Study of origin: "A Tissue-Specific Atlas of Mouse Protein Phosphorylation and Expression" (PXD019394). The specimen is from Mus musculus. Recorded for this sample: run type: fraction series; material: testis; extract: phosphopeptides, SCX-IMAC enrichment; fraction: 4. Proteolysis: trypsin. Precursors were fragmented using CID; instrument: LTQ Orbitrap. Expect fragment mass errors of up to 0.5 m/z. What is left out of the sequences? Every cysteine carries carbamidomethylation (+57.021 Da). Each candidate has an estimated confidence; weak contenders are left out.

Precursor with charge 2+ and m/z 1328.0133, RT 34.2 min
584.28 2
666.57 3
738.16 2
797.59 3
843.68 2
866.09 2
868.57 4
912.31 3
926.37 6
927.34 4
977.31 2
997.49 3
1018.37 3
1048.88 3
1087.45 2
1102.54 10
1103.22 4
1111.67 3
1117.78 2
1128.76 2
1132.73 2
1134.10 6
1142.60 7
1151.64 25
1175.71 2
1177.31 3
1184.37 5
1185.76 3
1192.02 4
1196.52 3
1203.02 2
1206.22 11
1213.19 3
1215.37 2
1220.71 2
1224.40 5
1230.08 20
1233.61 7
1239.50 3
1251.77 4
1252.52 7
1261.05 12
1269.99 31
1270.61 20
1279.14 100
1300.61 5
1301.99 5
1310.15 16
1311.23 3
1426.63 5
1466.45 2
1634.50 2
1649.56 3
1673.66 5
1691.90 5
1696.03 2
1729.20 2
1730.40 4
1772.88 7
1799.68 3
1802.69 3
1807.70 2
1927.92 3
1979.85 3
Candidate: GES[Phospho]PACS[Phospho]DHESGNAVASTSTAGFQK
Certainty: 55%
Other candidates: GES[Phospho]PACSDHESGNAVAS[Phospho]TSTAGFQK, 15%; GES[Phospho]PACSDHES[Phospho]GNAVASTSTAGFQK, 10%; GES[Phospho]PACSDHESGNAVAST[Phospho]STAGFQK, 5%
The doubt is over which residue is modified.
Source protein: MCG1035416 (mCG_1035416, A0ABJ3HKR0) | Observed mass: 2654.012 Da
Annotation, taking the likeliest candidate: y7 at 738.16, y9 at 926.37, y10 at 997.49, y17 at 1691.90, y22++ at 1151.64, b10 at 1230.08, y17-H2O at 1673.66, y20-H3PO4++ at 1018.37, y22-H3PO4++ at 1102.54, b6-H3PO4 at 584.28, b8-H3PO4 at 866.09, b17-NH3 at 1799.68, b24-H3PO4++ at 1206.22, precursor-H3PO4++ at 1279.14, y9 isotope at 927.34